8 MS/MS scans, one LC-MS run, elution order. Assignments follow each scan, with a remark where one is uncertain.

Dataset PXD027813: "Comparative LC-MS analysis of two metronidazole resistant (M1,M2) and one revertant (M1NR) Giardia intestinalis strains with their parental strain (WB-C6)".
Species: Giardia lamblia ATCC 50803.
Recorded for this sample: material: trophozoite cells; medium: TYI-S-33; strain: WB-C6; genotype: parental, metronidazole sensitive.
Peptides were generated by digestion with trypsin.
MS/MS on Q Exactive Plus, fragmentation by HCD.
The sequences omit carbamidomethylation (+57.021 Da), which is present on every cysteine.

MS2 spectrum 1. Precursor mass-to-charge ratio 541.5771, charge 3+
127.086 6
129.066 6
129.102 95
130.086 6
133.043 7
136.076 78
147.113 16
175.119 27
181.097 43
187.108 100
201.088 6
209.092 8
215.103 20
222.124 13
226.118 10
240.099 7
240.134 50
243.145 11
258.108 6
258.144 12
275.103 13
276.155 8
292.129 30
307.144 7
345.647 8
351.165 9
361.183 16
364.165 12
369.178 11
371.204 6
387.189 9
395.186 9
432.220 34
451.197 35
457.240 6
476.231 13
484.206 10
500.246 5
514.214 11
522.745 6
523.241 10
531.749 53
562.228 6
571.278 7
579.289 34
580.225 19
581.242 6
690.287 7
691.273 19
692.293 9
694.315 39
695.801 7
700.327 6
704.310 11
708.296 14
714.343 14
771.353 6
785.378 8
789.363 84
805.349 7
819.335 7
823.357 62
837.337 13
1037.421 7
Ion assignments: y1 147.113 | y2 307.144 | y3 364.165 | y4 451.197 | y6 708.296 | y7 837.337 | y9 1037.421 | y12^2 704.310 | b2 215.103 | b4 457.240 | b6 714.343 | b7 785.378 | y1-H2O 129.102 | y1-NH3 130.086 | y5-H2O 562.228 | y6-H2O 690.287 | y6-NH3 691.273 | y6-H2O^2 345.647 | y7-H2O 819.335 | y12-NH3^2 695.801 | a2 187.108 | internal-NKQ 371.204 | internal-NKQE 500.246 | immonium C(cam) 133.043
Possible sequences:
- DVNKQEAEQESGCK picked at isotope +1, 0.99
Protein's organism: Giardia intestinalis
Order not shown by the fragments: D1-V2, N3-K4, Q9-E10

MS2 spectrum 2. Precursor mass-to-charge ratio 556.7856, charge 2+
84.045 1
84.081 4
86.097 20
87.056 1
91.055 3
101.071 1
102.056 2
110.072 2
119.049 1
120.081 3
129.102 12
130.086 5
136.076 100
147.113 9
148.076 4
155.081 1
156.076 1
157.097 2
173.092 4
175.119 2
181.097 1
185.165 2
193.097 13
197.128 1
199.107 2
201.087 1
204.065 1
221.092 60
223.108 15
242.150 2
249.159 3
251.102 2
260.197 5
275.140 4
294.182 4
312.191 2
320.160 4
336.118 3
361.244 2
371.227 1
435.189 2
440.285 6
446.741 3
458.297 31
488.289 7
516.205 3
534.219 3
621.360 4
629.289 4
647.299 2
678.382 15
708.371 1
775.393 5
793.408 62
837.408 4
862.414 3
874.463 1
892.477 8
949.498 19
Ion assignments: y1 147.113 | y2 260.197 | y3 361.244 | y4 458.297 | y5 621.360 | y6 678.382 | y7 793.408 | y8 892.477 | y8^2 446.741 | y9 949.498 | b2 221.092 | b3 320.160 | b4 435.189 | y1-H2O 129.102 | y1-NH3 130.086 | y4-H2O 440.285 | y7-H2O 775.393 | y8-H2O 874.463 | a2 193.097 | internal-GV 157.097 | internal-PT-H2O 181.097 | internal-PT 199.107 | internal-PTI-H2O 294.182 | internal-PTI 312.191 | internal-N[Deamidated]GY 336.118 | immonium K-NH3 84.081 | immonium L/I 86.097 | immonium Y 136.076
Possible sequences:
- YGVN[Deamidated]GYPTIK, 0.99
Order not shown by the fragments: none

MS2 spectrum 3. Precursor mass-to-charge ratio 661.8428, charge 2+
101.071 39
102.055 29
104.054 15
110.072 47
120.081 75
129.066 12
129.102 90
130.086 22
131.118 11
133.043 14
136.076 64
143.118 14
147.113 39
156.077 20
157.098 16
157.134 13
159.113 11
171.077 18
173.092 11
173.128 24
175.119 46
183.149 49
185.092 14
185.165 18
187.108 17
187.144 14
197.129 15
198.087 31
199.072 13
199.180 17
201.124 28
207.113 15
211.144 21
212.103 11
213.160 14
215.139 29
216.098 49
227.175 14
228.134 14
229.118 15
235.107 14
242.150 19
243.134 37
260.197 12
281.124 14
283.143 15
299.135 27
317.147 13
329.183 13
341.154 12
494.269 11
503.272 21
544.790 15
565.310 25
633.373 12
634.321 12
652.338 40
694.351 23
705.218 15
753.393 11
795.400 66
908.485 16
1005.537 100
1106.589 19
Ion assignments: y1 175.119 | y4 565.310 | y5 694.351 | y6 795.400 | y7 908.485 | y8 1005.537 | y8^2 503.272 | y9 1106.589 | b2 216.098 | b3 317.147 | y8-H2O^2 494.269 | y9-H2O^2 544.790 | b2-H2O 198.087 | b2-NH3 199.072 | b3-H2O 299.135 | a1 101.071 | precursor-H2O^2 652.338 | immonium E 102.055 | immonium Y 136.076
Possible sequences:
- QSTPITEYINR picked at isotope +1, 0.99
Protein's organism: Giardia intestinalis
Order not shown by the fragments: Q1-S2, Y8-N10

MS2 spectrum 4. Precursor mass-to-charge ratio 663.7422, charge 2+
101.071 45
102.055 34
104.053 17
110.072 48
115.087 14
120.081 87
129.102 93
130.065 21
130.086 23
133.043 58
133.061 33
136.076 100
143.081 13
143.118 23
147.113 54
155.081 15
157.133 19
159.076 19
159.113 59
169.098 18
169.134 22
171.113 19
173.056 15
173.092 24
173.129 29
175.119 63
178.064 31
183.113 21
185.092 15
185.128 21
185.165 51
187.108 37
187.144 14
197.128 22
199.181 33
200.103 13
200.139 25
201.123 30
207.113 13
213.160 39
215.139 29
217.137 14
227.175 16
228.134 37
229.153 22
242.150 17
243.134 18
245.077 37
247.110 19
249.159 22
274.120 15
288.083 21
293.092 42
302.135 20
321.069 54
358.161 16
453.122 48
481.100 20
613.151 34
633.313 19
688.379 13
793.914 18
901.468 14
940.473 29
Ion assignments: y1 133.061 | y2 293.092 | y3 453.122 | y4 613.151 | b2 173.056 | b3 288.083 | immonium E 102.055 | immonium C(cam) 133.043
Possible sequences:
- GDDELALCCCN, 0.75
- something unlisted, 0.25

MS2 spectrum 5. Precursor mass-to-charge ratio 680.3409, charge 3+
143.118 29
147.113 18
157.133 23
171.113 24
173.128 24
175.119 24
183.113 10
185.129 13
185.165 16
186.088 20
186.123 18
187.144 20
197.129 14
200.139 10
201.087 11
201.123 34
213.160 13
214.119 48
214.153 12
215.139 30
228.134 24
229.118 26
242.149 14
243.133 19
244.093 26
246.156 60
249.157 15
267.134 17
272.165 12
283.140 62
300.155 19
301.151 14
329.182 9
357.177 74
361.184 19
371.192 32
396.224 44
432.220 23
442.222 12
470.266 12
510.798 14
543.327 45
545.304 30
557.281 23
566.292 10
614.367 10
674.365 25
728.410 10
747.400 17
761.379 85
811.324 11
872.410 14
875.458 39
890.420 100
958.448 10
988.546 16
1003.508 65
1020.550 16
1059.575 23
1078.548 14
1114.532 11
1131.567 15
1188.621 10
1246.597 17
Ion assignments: y1 175.119 | y5 545.304 | y7 761.379 | b2 215.139 | b2-H2O 197.129 | a2 187.144
Possible sequences:
- TLYIQM[Oxidation]SFLYTDEAGLR picked at isotope +2, 0.45
- something unlisted, 0.55

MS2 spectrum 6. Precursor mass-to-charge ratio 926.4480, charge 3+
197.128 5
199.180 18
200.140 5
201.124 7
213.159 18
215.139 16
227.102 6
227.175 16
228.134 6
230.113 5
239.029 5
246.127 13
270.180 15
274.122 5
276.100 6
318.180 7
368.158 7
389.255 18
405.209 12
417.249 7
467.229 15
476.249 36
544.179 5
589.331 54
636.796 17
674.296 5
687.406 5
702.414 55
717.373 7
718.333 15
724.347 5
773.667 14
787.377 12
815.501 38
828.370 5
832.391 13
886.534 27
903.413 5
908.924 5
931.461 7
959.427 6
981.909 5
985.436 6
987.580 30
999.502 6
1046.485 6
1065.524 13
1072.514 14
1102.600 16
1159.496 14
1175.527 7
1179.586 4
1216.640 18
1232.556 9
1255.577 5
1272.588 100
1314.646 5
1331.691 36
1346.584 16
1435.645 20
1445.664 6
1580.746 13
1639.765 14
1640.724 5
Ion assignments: y3 405.209 | y4 476.249 | y5 589.331 | y6 702.414 | y7 815.501 | y8 886.534 | y9 987.580 | y10 1102.600 | y11 1216.640 | y12 1331.691 | b2 227.175 | b6 787.377 | b8 959.427 | b9 1072.514 | b10 1232.556 | b11 1346.584 | b12 1445.664 | y4-NH3^2 230.113 | y12-NH3 1314.646 | a2 199.180 | internal-LC-CO 246.127 | internal-LC 274.122
Possible sequences:
- LLYMHEN[Deamidated]GLCNVDNDTALIIATER picked at isotope +1, 0.90
Protein's organism: Giardia intestinalis
Order not shown by the fragments: Y3-E6, N7-G8, T22-R24

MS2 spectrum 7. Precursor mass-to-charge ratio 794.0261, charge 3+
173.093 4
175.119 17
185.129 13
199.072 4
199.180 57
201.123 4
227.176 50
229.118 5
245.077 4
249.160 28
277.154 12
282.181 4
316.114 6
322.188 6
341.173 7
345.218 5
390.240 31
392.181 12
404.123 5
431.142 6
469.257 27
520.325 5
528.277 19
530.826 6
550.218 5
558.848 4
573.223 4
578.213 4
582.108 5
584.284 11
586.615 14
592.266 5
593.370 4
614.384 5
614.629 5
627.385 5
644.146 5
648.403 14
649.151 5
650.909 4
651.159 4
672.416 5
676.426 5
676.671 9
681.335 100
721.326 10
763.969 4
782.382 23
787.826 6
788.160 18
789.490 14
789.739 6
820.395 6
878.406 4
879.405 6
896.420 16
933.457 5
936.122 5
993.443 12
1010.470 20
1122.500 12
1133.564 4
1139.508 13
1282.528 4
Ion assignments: y1 175.119 | y2 322.188 | y3 469.257 | y4 584.284 | y5 681.335 | y5^2 341.173 | y6 782.382 | y7 896.420 | y8 1010.470 | y9 1139.508 | b2 227.176 | b3 390.240 | b8 933.457 | y7-H2O 878.406 | y7-NH3 879.405 | y8-NH3 993.443 | y10-NH3 1282.528 | a2 199.180 | internal-ID-CO 201.123 | internal-ID 229.118 | internal-ED 245.077 | internal-LY-CO 249.160 | internal-LY 277.154 | internal-DAE 316.114 | internal-YID 392.181 | internal-CEN 404.123 | internal-DAED 431.142
Possible sequences:
- ILYIDAEDFCENNTPDFFR picked at isotope +1, 0.99
Protein's organism: Giardia intestinalis
Order not shown by the fragments: I4-D8, F9-C10

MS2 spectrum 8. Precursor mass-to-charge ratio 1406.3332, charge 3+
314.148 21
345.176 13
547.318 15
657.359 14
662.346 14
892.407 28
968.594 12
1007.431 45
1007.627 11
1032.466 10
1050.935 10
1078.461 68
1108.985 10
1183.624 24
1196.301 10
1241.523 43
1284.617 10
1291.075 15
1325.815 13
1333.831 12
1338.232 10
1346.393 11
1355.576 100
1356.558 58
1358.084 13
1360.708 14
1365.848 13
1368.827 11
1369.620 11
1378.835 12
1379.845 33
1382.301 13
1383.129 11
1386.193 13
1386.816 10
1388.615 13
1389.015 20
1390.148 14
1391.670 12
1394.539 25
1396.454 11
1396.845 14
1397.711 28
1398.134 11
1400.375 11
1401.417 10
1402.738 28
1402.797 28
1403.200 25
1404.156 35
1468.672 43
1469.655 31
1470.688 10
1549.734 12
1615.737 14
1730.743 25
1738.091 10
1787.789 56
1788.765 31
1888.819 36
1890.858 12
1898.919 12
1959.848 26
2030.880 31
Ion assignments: y5 547.318 | y6 662.346 | y8 892.407 | y9 1007.431 | y10 1078.461 | y11 1241.523 | y12 1355.576 | y13 1468.672 | y14 1615.737 | y15 1730.743 | y16 1787.789 | y17 1888.819 | y18 1959.848 | y19 2030.880 | b4 345.176 | b7 657.359 | b12 1183.624
Possible sequences:
- SSVALQALQN[Deamidated]GISNLEDPFSIAATGDFINYADDDDTSIAR picked at isotope +1, 0.85
- something unlisted, 0.15
Protein's organism: Giardia intestinalis
Order not shown by the fragments: S1-A4, L5-A7, L8-I12, S13-I21, T36-R40